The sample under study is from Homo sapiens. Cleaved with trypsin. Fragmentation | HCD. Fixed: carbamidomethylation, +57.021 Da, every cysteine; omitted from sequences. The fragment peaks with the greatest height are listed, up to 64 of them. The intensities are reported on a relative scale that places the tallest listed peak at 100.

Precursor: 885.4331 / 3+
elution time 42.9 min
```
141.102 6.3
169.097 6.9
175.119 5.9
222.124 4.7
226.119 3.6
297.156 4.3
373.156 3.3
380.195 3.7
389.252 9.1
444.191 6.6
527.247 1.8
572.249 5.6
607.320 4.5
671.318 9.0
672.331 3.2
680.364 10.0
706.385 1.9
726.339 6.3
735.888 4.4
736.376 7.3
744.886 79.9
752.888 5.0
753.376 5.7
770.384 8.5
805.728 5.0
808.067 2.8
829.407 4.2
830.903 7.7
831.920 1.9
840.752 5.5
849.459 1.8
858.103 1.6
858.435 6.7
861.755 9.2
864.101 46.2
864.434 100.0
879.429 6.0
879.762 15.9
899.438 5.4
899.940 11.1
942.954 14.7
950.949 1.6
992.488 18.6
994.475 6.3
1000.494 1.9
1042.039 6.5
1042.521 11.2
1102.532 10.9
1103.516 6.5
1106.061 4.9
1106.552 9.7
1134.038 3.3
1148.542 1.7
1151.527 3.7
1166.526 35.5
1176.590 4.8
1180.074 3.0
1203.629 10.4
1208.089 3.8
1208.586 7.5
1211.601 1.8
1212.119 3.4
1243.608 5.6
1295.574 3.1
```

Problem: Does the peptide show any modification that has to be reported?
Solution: Yes, it is modified: oxidation on M5.

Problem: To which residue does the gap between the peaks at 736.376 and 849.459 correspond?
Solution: The two peaks differ by 113.083; this matches leucine or isoleucine (L/I), residue mass 113.084.

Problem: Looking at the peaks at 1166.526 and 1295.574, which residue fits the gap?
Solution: The gap equals 129.048 and corresponds to glutamate (E), which has a residue mass of 129.043.

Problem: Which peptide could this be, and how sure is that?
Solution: APAGM(ox)QVVSHGDERPAWLMSETLR
Posterior probability: 0.99

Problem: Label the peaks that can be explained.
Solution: prec-CH4SO 3+ iso1 (864.434), y12 2+ (744.886), prec-CH4SO 3+ (864.101), b12 (1166.526), y17 2+ (992.488), prec-NH3 3+ (879.762), y16 2+ (942.954), y15 2+ iso1 (899.940), b12-CH4SO (1102.532), y10 (1203.629), y11 2+ (680.364), y9 (1106.552), y23 3+ (861.755), y3 (389.252), b7 (671.318), b8 (770.384), y14 2+ (830.903), y21 2+ iso1 (1208.586), y6 (736.376), b2 (169.097), b5 (444.191), y18 2+ (1042.039), b14 2+ (726.339), b10 (994.475), a2 (141.102), prec-H2O 3+ (879.429), y1 (175.119), b6 (572.249), y22 2+ (1243.608), y15 2+ (899.438), y21 3+ (805.728), y19 2+ (1106.061), b3-H2O (222.124), b7-CH4SO (607.320), y12-H2O 2+ (735.888), b4 (297.156), y22 3+ (829.407), y21 2+ (1208.089), b5-CH4SO (380.195), int. PAG (226.119), int. PAGM(ox) (373.156), b13 (1295.574), b8-CH4SO (706.385), y7 (849.459), y22-CH4SO 2+ (1211.601), b18-H2O 2+ (950.949)